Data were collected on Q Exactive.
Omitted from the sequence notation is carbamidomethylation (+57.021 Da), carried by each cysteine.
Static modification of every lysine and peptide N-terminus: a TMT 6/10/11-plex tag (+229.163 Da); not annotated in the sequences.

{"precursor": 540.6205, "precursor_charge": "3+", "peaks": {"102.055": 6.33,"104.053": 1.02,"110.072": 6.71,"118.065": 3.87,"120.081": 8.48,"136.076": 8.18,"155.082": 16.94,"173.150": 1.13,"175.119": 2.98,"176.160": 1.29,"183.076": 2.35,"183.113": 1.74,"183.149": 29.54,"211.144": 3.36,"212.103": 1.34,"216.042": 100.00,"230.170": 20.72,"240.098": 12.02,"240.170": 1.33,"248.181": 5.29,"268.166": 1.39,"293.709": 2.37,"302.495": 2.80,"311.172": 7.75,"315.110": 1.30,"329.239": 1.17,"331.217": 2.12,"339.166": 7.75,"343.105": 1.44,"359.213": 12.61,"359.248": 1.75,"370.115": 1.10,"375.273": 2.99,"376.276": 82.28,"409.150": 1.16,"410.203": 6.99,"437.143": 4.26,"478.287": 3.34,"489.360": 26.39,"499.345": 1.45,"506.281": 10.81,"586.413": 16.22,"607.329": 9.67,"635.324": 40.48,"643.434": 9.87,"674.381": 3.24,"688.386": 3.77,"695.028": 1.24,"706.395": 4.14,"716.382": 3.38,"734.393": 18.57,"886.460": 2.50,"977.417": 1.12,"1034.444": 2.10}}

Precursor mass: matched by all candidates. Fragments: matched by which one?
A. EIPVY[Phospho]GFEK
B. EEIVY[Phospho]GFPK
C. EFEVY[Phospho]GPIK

C, namely EFEVY[Phospho]GPIK.

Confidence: confident
Assigned peaks:
m/z 376.276: y1
m/z 489.360: y2
m/z 586.413: y3
m/z 293.709: y3^2
m/z 643.434: y4
m/z 886.460: y5
m/z 359.213: b1
m/z 506.281: b2
m/z 635.324: b3
m/z 734.393: b4
m/z 977.417: b5
m/z 1034.444: b6
m/z 359.248: y1-NH3
m/z 716.382: b4-H2O
m/z 331.217: a1
m/z 478.287: a2
m/z 607.329: a3
m/z 706.395: a4
m/z 155.082: internal GP
m/z 183.149: internal PI-CO
m/z 211.144: internal PI
m/z 268.166: internal GPI
m/z 315.110: internal VY[Phospho]-CO
m/z 343.105: internal VY[Phospho]
m/z 102.055: E immonium
m/z 120.081: F immonium
m/z 136.076: Y immonium
m/z 216.042: Y(ph) immonium
m/z 230.170: whole tag